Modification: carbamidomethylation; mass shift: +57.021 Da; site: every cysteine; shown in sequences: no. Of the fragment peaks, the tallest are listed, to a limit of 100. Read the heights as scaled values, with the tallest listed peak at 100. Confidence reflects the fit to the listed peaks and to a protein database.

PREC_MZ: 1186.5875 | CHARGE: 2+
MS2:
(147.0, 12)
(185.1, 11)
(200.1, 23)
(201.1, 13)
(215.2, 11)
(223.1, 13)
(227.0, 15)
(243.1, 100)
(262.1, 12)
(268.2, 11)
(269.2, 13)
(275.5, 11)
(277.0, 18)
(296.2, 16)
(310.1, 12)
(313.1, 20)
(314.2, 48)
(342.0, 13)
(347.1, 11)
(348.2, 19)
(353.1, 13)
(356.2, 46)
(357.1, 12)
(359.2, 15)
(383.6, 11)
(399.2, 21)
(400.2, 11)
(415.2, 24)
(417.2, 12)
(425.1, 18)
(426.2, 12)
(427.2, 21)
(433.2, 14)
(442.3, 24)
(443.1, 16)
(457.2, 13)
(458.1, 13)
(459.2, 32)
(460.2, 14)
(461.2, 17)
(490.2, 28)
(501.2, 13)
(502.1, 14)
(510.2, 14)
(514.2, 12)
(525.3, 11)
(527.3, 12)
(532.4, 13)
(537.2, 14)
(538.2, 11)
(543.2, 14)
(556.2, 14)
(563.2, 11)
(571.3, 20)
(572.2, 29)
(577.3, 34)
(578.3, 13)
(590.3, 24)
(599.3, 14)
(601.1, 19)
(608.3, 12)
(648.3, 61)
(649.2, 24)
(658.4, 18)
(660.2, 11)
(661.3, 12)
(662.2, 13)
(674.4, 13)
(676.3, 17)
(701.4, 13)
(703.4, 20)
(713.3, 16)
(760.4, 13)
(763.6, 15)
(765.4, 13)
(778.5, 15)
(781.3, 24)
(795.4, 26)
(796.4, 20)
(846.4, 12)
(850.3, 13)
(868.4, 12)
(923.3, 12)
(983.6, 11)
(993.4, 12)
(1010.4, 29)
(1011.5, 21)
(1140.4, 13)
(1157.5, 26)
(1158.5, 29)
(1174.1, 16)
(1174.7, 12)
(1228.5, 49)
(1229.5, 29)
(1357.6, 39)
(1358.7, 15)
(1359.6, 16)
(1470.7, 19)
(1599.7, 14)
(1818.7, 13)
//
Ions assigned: 147.0 is y1; 215.2 is a2; 243.1 is b2; 262.1 is y2; 356.2 is b3; 357.1 is b3 M+1; 399.2 is a4; 427.2 is b4; 490.2 is y4; 527.3 is a5; 537.2 is b5-H2O; 577.3 is y5; 578.3 is y5 M+1; 648.3 is y6; 649.2 is y6 M+1; 674.4 is a6; 795.4 is y7; 923.3 is y8; 993.4 is y9-NH3; 1010.4 is y9; 1011.5 is y9 M+1; 1157.5 is y10; 1228.5 is y11; 1229.5 is y11 M+1; 1357.6 is y12; 1358.7 is y12 M+1; 1470.7 is y13; 1599.7 is y14
Top candidate: LELAQFAELEAFSQFASDLDK
Est. probability: 99%
Other candidates: none close
Mods: none | Elemental formula: C108H162N24O36 | Explained intensity: 39%

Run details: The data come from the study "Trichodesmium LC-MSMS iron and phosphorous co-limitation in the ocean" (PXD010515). The analysed material came from Trichodesmium erythraeum IMS101. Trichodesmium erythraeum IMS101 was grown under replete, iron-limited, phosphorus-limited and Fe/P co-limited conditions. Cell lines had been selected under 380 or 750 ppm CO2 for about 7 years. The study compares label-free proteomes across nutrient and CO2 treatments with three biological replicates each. Sample conditions: strain: IMS101. Cleaved with trypsin. Measured on Orbitrap Fusion. MS2 resolution: low (0.5 m/z tolerance).